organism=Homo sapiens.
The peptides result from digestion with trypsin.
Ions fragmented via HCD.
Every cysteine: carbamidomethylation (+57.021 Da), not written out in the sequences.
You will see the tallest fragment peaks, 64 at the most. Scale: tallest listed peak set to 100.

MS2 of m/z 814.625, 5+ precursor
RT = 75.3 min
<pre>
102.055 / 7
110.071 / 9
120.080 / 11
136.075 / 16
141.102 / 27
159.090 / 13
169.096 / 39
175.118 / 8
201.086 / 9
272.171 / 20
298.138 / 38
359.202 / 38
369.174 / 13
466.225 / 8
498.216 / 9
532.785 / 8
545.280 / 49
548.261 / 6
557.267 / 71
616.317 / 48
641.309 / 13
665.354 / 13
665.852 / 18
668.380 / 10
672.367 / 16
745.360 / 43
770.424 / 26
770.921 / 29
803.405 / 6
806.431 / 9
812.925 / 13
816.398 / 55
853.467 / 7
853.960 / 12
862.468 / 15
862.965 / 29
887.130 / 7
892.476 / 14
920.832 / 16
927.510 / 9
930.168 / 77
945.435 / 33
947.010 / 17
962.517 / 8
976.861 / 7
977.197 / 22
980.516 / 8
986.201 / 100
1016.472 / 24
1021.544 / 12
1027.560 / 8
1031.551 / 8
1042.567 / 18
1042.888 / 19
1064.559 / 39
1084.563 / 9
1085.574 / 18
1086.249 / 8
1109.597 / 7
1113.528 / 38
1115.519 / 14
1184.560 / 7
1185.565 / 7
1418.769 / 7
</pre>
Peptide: ARDIITAWHPPAPLPSPGTTAPRPSSIPAPAEAEAWSPR (very likely)
Modifications: none
Elemental formula: C184H282N52O53
Source protein: Interleukin-1 receptor-associated kinase 1 (IRAK1, P51617)
Taxon: Homo sapiens
Annotation: 102.055: imm E, 110.071: imm H, 141.102: int PA-CO, 159.090: imm W, 169.096: int PA, 175.118: y1, 201.086: int AE, 272.171: y2, 298.138: int PAE, 359.202: y3, 369.174: int APAE, 466.225: int PAPAE, 498.216: int PAEAE, 532.785: b9²⁺, 545.280: y4, 548.261: y10-H2O²⁺, 557.267: y10²⁺, 616.317: y5, 641.309: y12²⁺, 665.354: b12²⁺, 665.852: b12²⁺ isotope, 745.360: y6, 770.424: b14²⁺, 770.921: b14²⁺ isotope, 816.398: y7, 853.467: b16-H2O²⁺, 853.960: b16-NH3²⁺, 862.468: b16²⁺, 862.965: b16²⁺ isotope, 892.476: b26³⁺, 927.510: b8, 930.168: b27³⁺, 945.435: y8, 962.517: b28³⁺, 986.201: b29³⁺, 1016.472: y9, 1031.551: b20-H2O²⁺, 1064.559: b9, 1113.528: y10, 1184.560: y11, 1185.565: y11 isotope